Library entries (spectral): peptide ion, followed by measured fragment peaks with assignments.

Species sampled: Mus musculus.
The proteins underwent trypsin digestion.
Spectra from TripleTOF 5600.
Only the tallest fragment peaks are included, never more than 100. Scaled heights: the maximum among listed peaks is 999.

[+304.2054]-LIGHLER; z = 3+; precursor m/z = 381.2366
102.084	96	?
110.070	999	imm(H)
112.082	93	?
122.069	118	?
130.075	165	?
132.085	73	?
134.992	82	?
138.605	91	?
139.085	108	?
141.089	145	?
141.101	156	?
142.085	82	?
143.099	339	?
145.098	239	?
147.105	128	?
149.114	109	?
150.064	109	?
153.105	632	?
153.117	82	?
158.076	145	?
158.099	109	?
159.101	191	?
160.086	948	?
161.112	127	?
162.092	377	?
163.111	127	?
165.117	82	?
166.099	137	?
167.091	274	?
169.094	183	?
171.114	91	?
172.121	220	?
173.114	84	?
174.133	119	?
175.116	660	y1
175.132	73	?
178.060	166	?
184.135	73	?
186.135	124	?
186.146	73	?
188.143	165	?
190.148	73	?
192.159	89	?
195.085	421	?
201.103	93	?
201.178	505	?
202.166	128	?
203.182	137	?
205.194	82	?
215.135	148	?
219.192	209	?
221.192	73	?
223.150	109	?
229.133	91	?
243.137	73	?
243.198	100	?
251.149	118	?
269.127	109	?
280.180	73	?
282.178	127	?
304.160	191	y2
304.230	136	?
305.206	100	?
305.226	82	?
308.173	283	int(IGH)
313.180	118	?
319.218	138	?
319.223	82	?
323.219	148	?
325.183	91	?
363.213	78	?
373.245	109	?
376.244	100	?
388.231	91	?
390.299	155	a1
402.266	236	?
417.249	633	y3
418.292	916	b1
420.268	196	?
437.225	91	?
451.315	159	?
465.327	100	?
503.390	111	a2
531.379	91	b2
533.342	100	?
538.352	145	?
550.305	84	?
554.310	239	y4
554.313	172	?
576.406	109	?
587.379	73	?
588.401	100	b3
589.411	100	?
590.373	164	?
594.303	87	y5-NH3
604.393	218	?
607.409	82	?
611.336	651	y5
725.424	91	?
772.494	100	?
Conf.: high, 90%
Could also be: [+304.2054]-LLGHLER (very low, 10%)